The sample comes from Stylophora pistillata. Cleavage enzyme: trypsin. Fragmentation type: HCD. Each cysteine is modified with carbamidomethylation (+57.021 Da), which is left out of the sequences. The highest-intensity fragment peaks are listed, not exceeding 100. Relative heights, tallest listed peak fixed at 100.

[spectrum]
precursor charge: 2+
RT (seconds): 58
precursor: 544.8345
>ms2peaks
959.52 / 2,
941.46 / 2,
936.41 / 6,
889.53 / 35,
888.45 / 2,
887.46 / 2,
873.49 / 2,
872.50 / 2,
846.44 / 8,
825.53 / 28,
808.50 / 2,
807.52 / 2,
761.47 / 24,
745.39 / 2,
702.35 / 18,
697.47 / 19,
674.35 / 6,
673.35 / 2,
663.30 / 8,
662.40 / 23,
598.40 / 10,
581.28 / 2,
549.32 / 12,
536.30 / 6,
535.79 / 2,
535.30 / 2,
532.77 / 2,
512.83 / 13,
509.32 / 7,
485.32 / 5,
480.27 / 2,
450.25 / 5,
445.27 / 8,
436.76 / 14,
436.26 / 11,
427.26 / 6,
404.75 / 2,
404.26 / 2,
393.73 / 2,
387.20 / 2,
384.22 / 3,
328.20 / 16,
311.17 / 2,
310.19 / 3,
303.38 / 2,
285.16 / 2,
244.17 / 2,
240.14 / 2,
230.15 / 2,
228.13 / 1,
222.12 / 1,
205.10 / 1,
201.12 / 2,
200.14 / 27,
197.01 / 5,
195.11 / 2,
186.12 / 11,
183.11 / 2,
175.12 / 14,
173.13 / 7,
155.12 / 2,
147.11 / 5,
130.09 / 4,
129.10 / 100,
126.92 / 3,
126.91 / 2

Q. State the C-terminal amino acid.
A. Arginine, symbol R.

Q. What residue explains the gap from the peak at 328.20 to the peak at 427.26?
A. A gap of 99.06 fits valine (V), residue mass 99.07.

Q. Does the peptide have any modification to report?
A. Yes, namely oxidation on M7.

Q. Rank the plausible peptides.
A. AKQVIVM(+15.99)KR
Estimated probability: 0.99

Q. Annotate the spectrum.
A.
889.53  y7
825.53  y7-CH4SO
200.14  b2
761.47  y6
662.40  y5
697.47  y6-CH4SO
328.20  b3
175.12  y1
436.76  y7-NH3 2+
512.83  p-CH4SO 2+
549.32  y4
598.40  y5-CH4SO
445.27  y7 2+
509.32  y8 2+
427.26  b4
485.32  y4-CH4SO
450.25  y3
310.19  b3-H2O
183.11  b2-NH3
872.50  y7-NH3
311.17  b3-NH3
393.73  b7 2+

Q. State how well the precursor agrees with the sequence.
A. The computed m/z is 544.8341; the error is therefore +0.8 ppm.

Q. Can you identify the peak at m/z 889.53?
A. Peak at m/z 889.53, assigned y7: the last 7 residues (QVIVMKR), charge 1+.

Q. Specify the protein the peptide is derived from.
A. NAD(P) transhydrogenase, mitochondrial (Nnt, A0A2B4SX48), residues 1037 to 1045.

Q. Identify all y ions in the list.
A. y1, y3, y4, y5, y6, y7 and y8.